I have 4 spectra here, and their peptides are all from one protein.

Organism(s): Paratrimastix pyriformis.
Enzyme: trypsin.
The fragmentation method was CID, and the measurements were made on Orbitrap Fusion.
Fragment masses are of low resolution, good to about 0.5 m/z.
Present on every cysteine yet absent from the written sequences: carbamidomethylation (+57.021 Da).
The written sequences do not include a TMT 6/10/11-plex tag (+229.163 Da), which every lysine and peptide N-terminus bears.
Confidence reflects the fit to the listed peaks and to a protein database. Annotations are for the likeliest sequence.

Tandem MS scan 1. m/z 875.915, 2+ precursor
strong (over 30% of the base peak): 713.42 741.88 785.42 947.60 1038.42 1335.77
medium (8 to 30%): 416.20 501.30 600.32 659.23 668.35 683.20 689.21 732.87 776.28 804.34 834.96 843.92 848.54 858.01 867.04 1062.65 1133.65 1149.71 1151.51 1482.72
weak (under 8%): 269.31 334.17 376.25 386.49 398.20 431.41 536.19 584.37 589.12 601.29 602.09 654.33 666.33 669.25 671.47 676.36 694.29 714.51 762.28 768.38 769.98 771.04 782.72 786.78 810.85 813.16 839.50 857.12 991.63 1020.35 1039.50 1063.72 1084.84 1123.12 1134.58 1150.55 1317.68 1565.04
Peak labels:
713.42: b5
1038.42: y8
947.60: b7
1335.77: b10
867.04: prec-H2O 2+
600.32: b4
1062.65: b8
804.34: y6
1149.71: b9
1151.51: y9
848.54: a6
416.20: y3
689.21: y5
1482.72: b11
501.30: b3
398.20: y3-H2O
1020.35: y8-H2O
269.31: y2
714.51: b5 iso1
584.37: y4-H2O
1317.68: b10-H2O
1150.55: b9 iso1
1039.50: y8 iso1
1063.72: b8 iso1
601.29: b4 iso1
Assignment: GVDVIYADSWM[+15.9949]SY
Match probability: 99%
Runners-up: none found

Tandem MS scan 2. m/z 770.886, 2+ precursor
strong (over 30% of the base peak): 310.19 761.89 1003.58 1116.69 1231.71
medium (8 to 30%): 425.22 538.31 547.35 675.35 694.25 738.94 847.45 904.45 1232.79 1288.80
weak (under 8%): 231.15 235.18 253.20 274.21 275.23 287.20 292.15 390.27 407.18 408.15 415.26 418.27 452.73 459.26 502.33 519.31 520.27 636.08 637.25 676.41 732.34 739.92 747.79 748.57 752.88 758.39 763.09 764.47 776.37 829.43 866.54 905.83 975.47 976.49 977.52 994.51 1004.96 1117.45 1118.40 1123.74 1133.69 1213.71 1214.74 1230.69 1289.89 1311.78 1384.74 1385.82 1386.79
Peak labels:
1231.71: b10
761.89: prec-H2O 2+
1003.58: b8
310.19: y3
1116.69: b9
1288.80: b11
904.45: b7
425.22: y4
1232.79: b10 iso1
538.31: y5
847.45: b6
547.35: b3
694.25: y7
675.35: b4
253.20: y2
235.18: y2-H2O
520.27: y5-H2O
975.47: a8
637.25: y6
866.54: y9
776.37: b5
1385.82: b12
292.15: y3-H2O
977.52: y10-NH3
407.18: y4-H2O
418.27: b2
390.27: a2
829.43: b6-H2O
1213.71: b10-H2O
1289.89: b11 iso1
758.39: b5-H2O
287.20: b1
519.31: a3
1386.79: b12 iso1
Assignment: GMEQTAGVIDGPH
Match probability: 99%
Runners-up: none found

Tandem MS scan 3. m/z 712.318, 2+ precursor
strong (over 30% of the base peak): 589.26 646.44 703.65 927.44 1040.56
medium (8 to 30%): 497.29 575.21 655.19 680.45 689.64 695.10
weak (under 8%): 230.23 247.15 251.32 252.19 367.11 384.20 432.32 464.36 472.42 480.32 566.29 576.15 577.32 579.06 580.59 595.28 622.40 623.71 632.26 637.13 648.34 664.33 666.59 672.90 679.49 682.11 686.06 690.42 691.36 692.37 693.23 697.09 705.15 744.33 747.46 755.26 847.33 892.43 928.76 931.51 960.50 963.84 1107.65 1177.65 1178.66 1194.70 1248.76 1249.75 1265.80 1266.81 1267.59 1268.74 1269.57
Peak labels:
703.65: prec-H2O 2+
646.44: b9 2+
927.44: b6
589.26: b8 2+
1040.56: b7
497.29: y4
1177.65: b8
384.20: y3
577.32: b3-H2O
247.15: y2
480.32: y4-NH3
432.32: b2
755.26: b4
367.11: y3-NH3
1178.66: b8 iso1
Assignment: MAYCGDLHNN
Match probability: 99%
Runners-up: none found

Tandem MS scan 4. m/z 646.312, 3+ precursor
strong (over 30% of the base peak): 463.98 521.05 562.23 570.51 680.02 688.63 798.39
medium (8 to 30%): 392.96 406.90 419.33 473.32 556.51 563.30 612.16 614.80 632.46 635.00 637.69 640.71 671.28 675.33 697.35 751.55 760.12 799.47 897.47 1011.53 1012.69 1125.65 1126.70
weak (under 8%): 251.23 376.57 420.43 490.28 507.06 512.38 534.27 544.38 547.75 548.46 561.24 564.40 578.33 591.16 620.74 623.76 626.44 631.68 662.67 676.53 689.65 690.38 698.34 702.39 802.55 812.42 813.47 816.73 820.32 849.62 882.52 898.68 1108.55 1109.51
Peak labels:
562.23: b3
688.63: y11 2+
521.05: b7 2+
570.51: b8 2+
798.39: y6
463.98: b6 2+
799.47: y6 iso1
675.33: b4
760.12: b11 2+
406.90: b5 2+
419.33: y3
1125.65: y9
897.47: y7
1011.53: y8
697.35: y5
640.71: prec-H2O 3+
812.42: b5
620.74: b9 2+
702.39: b10 2+
698.34: y5 iso1
813.47: b5 iso1
1108.55: y9-NH3
420.43: y3 iso1
1109.51: y9-NH3 iso1
Assignment: CGDLHNNVTYDLMR
Match probability: 99%
Runners-up: none found

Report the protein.
ornithine carbamoyltransferase (PAPYR_1385, A0ABQ8UXT3).

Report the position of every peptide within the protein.
MAYCGDLHNN (151-160), CGDLHNNVTYDLMR (154-167), GVDVIYADSWMSY (219-231), GMEQTAGVIDGPH (273-285).

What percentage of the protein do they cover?
The coverage comes to 43 of 313 residues, or 14%.